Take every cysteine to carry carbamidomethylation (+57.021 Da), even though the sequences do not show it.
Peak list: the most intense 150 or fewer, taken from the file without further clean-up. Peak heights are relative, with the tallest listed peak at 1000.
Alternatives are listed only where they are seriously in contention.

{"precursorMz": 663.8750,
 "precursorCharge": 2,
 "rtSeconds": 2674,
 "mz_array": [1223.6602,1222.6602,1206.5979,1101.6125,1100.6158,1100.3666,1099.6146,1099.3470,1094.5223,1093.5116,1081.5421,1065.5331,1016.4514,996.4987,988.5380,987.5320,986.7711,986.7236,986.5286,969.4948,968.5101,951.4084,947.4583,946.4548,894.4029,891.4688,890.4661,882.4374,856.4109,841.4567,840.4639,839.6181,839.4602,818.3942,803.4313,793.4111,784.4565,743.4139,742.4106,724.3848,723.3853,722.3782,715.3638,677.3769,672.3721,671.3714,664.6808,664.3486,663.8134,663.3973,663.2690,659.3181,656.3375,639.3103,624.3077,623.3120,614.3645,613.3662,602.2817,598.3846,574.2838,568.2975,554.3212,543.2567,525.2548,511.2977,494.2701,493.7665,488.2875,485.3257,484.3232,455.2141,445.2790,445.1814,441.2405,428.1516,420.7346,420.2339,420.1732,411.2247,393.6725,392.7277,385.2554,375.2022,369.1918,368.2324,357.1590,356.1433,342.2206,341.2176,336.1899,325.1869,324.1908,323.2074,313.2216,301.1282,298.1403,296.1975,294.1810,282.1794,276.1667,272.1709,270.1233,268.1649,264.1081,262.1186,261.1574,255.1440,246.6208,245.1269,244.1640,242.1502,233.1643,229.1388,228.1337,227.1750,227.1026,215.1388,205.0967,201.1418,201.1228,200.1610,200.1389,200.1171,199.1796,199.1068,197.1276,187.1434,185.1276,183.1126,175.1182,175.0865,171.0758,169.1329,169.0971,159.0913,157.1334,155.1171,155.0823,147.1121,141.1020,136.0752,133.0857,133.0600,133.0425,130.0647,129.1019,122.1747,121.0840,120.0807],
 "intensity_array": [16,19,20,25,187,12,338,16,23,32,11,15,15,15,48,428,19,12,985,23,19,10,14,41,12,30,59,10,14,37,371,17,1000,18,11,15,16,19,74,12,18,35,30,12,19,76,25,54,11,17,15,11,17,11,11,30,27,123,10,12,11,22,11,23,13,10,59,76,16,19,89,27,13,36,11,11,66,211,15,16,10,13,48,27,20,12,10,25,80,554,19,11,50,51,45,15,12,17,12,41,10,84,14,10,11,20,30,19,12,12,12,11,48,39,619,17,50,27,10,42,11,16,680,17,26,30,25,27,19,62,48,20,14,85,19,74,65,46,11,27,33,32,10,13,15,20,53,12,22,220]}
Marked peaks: 175.1182 y1 | 272.1709 y2 | 385.2554 y3 | 484.3232 y4 | 613.3662 y5 | 742.4106 y6 | 839.4602 y7 | 420.2339 y7^2+ | 986.5286 y8 | 493.7665 y8^2+ | 1099.6146 y9 | 228.1337 b2 | 341.2176 b3 | 488.2875 b4 | 255.1440 y2-17 | 368.2324 y3-17 | 411.2247 y7-18^2+ | 968.5101 y8-18 | 969.4948 y8-17 | 323.2074 b3-18 | 324.1908 b3-17 | 200.1389 a2 | 313.2216 a3 | 199.1068 PE-28 internal | 199.1796 LI-28 internal | 227.1026 PE internal | 227.1750 LI internal | 233.1643 IF-28 internal | 245.1269 FP internal | 261.1574 IF internal | 356.1433 PEE internal | 455.2141 PEEV internal | 568.2975 PEEVL internal | 120.0807 immonium F | 121.0840 immonium F isotope | 201.1418 a2 isotope | 229.1388 b2 isotope | 342.2206 b3 isotope | 420.7346 y7^2+ isotope | 485.3257 y4 isotope | 494.2701 y8^2+ isotope | 614.3645 y5 isotope | 743.4139 y6 isotope | 840.4639 y7 isotope | 987.5320 y8 isotope | 988.5380 y8 2nd isotope | 1100.6158 y9 isotope | 1101.6125 y9 2nd isotope
Ranking:
- NLIFPEEVLPR - secure, 99%
Mods: none; Chemical formula: C62H99N15O17; Theoretical neutral mass: 1325.7343 Da; Intensity explained: 77%; Bonds covered: 9 of 10; Organism: Arabidopsis thaliana; Specificity: one end was not made by the enzyme

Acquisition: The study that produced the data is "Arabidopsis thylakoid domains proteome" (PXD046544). The sample material stems from Arabidopsis thaliana. Experimental condition: strain: Col-0; genotype: wild type; material: thylakoid grana fraction. Enzyme used for proteolysis: trypsin. Spectra were acquired by HCD fragmentation; the instrument was Q Exactive.